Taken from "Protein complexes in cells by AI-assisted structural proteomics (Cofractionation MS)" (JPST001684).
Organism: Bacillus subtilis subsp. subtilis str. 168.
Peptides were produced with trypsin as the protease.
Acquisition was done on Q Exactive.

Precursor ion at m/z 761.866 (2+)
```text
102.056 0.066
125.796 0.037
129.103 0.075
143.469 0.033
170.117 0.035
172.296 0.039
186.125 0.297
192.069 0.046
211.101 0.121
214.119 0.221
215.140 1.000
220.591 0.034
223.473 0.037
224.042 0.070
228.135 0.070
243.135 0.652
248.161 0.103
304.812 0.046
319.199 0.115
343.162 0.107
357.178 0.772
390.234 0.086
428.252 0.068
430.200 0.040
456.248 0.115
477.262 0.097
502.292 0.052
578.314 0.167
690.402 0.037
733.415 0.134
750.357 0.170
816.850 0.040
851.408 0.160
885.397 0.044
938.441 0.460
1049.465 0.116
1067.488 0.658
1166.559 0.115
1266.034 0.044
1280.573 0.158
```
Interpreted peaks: none made
Best hit: no reliable match